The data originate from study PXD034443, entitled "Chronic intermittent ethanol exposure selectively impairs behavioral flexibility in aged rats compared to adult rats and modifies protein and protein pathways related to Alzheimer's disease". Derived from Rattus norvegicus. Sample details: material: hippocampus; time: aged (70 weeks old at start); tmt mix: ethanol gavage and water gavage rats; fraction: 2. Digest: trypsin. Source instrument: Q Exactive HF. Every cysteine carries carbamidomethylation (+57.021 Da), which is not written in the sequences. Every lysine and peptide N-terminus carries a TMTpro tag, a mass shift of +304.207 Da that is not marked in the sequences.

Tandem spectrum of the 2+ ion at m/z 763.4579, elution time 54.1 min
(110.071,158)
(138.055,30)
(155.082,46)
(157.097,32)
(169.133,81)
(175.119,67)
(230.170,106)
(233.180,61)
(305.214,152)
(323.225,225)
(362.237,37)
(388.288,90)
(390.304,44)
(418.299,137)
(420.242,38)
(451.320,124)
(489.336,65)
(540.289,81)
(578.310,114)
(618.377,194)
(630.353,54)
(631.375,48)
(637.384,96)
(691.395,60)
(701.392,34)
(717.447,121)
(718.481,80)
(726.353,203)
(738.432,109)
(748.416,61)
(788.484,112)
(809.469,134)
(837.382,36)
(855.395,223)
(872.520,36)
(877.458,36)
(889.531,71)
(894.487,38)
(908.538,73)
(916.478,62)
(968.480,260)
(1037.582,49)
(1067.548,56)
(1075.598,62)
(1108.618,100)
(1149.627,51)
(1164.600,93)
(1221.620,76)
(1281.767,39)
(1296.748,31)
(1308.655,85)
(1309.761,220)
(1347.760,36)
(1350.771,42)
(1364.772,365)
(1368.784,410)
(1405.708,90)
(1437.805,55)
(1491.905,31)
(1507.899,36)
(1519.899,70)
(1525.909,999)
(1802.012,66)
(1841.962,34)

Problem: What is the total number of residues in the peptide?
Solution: The peptide is 9 residues long.

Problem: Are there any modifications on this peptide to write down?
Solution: Nope.

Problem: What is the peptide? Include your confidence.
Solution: LAEVATGEK (99%)

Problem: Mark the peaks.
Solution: 451.320: y1, 637.384: y3, 738.432: y4, 809.469: y5, 908.538: y6, 1037.582: y7, 1108.618: y8, 418.299: b1, 489.336: b2, 618.377: b3, 717.447: b4, 788.484: b5, 889.531: b6, 1075.598: b8, 390.304: a1, 1525.909: precursor, 305.214: tag ion